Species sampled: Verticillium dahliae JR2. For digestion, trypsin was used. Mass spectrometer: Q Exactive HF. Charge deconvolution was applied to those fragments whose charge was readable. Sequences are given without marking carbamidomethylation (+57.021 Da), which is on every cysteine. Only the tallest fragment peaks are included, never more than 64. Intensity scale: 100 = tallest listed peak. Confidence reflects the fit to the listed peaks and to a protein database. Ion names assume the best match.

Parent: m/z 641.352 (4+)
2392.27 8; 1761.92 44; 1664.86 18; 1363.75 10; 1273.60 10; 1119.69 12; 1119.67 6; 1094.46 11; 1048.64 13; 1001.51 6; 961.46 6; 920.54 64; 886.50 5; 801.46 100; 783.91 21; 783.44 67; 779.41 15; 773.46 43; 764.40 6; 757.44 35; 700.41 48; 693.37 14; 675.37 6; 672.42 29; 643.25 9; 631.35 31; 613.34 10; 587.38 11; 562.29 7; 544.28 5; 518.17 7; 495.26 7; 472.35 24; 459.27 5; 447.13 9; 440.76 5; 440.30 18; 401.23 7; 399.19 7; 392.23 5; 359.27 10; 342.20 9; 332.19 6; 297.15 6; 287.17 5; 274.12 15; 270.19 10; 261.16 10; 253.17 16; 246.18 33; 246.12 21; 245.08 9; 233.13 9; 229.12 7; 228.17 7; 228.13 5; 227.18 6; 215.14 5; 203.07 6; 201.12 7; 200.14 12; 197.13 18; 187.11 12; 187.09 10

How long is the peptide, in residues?
It has 23 residues.

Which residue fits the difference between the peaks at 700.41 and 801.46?
The spacing of 101.05 matches threonine (T), whose residue mass is 101.05.

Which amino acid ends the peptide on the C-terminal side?
K, lysine.

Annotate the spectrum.
246.18	y2
359.27	y3
472.35	y4
587.38	y5
920.54	y8
1048.64	y9
1119.67	y10
1363.75	y12
1664.86	y15
1761.92	y16
2392.27	y21
440.30	b4
700.41	b6
801.46	b7
401.23	b7++
228.17	y2-H2O
392.23	b7-H2O++
440.76	b8-H2O++
672.42	a6
773.46	a7
187.11	internal VS
197.13	internal PV
200.14	internal AK
201.12	internal LD-CO
203.07	internal SD
227.18	internal LL
229.12	internal LD
245.08	internal DE
270.19	internal LR
342.20	internal LDL
399.19	internal PVSD
447.13	internal SDED

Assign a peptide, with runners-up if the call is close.
AVLRPYTPVSDEDAKGYLDLLVK
Estimated confidence: very strong
Could also be: none found

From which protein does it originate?
NADH-cytochrome b5 reductase (BJF96_g4356, A0A2J8C656), residues 134 to 156.

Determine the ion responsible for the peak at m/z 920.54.
For m/z 920.54, the assignment is y8: the last 8 residues (GYLDLLVK), charge 1+.

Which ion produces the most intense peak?
m/z 801.46 is identified as b7, representing the first 7 residues (AVLRPYT), charge 1+.

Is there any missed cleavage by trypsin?
Number missed: 1, directly after K15.